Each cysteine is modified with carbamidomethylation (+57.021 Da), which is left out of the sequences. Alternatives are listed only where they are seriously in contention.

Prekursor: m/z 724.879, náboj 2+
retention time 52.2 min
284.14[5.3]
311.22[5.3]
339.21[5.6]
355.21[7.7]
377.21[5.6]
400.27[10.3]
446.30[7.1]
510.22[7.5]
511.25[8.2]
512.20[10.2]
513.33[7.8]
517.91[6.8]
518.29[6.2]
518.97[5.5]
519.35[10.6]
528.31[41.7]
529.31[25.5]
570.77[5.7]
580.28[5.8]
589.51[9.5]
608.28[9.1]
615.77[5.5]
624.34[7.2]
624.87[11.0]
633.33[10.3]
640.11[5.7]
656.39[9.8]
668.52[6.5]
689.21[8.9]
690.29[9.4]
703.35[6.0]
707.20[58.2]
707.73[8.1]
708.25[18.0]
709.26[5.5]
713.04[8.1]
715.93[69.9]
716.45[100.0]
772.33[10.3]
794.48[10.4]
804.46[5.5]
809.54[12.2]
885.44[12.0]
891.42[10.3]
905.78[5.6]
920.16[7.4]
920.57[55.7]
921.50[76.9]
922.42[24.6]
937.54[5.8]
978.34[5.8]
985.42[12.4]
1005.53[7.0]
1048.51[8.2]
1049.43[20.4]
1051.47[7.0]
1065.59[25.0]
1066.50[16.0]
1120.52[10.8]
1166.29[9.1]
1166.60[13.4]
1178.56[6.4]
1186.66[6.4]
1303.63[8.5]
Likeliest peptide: QAAISSGTTISVDAK - favoured
Peak labels: y5 (519.35); y9 (891.42); y9^2 (446.30); y11 (1065.59); y12 (1178.56); y11-17 (1048.51); y14-17 (1303.63); parent-18^2 (715.93); y11 13C (1066.50)

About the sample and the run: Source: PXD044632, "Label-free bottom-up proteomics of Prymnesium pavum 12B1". Biological source: Prymnesium parvum. Conditions of this sample: strain: 12B1; material: lyophilized cell pellet; extract: tryptic peptides (urea/SDS lysate). Proteolysis was carried out with trypsin. Instrument and fragmentation method: Orbitrap Fusion, CID. The fragment scans are low resolution (about ±0.5 m/z).